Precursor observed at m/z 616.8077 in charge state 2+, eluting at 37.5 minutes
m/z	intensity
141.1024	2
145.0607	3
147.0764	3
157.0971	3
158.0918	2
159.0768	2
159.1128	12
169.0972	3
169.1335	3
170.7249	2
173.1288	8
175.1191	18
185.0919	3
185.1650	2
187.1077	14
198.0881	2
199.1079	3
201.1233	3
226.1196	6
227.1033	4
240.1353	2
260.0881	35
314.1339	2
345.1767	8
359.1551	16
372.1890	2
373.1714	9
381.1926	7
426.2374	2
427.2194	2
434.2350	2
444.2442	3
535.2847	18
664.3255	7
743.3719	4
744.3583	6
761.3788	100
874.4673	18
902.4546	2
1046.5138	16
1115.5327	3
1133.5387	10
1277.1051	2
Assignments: {"y1 +R": 175.1191, "y4 +GTT": 434.2350, "y5 +T": 535.2847, "y6 +E": 664.3255, "y7 +P": 761.3788, "y7(2+)": 381.1926, "y8 +L": 874.4673, "y10 +GD": 1046.5138, "y11 +S": 1133.5387, "b2 +VS": 187.1077, "b4 +GD": 359.1551, "y1-NH3": 158.0918, "y7-H2O": 743.3719, "y7-NH3": 744.3583, "y7-H2O(2+)": 372.1890, "y11-H2O": 1115.5327, "b2-H2O": 169.0972, "b3-H2O": 226.1196, "a2": 159.1128, "SG internal": 145.0607, "TG internal": 159.0768, "PE-CO internal": 199.1079, "PE internal": 227.1033, "SGD internal": 260.0881, "SGDL internal": 373.1714}
Possible sequences:
- VSGDLPETGTTR (confidence 0.99)
PTMs: none
Calculated mass: 1231.6044 Da
Explained intensity: 86%
Bond coverage: 8 of 11
From protein: Transforming acidic coiled-coil containing protein 2 (TACC2, A0A3Q2HTI7)
Protein's organism: Equus caballus
Precursor neutral mass: 1231.601 Da

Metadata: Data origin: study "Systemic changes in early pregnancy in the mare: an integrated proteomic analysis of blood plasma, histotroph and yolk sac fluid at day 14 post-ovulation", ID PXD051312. The sample derives from Equus caballus. Plasma lysed in Na2CO3 with inhibitors, sonicated, urea/thiourea denatured, reduced (DTT), alkylated (iodoacetamide), Lys-C/trypsin digested, lipids precipitated with formic acid, desalted; processed in batches of 12; LC-MS/MS on Orbitrap (Exactive Plus / Exploris 480). Digestion: trypsin. Note that fragmentation was by HCD.